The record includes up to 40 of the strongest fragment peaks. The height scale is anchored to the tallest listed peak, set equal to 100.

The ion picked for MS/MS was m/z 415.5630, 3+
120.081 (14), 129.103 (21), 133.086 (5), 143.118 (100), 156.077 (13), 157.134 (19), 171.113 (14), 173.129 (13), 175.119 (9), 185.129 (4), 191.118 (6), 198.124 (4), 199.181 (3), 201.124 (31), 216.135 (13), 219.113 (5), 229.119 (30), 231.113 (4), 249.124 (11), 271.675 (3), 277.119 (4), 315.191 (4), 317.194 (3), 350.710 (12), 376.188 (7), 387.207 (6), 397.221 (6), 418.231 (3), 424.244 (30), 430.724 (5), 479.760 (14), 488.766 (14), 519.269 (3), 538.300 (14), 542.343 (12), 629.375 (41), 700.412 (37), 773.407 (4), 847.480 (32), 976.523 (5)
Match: ALSLSPNHAVVH
ID confidence: moderate
Interpreted peaks:
| m/z | ion |
|---|---|
| 156.077 | y1+ |
| 773.407 | y7+ |
| 387.207 | y7++ |
| 430.724 | y8++ |
| 185.129 | b2+ |
| 157.134 | a2+ |

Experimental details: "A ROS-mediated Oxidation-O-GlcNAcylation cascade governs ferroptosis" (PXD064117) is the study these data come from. The sample was taken from Homo sapiens. Conditions of this sample: material: gel band of OGT protein; extract: SDS-PAGE in-gel trypsin digest. Digestion protease: trypsin. Fragmentation by HCD; spectra measured on Orbitrap Fusion Lumos.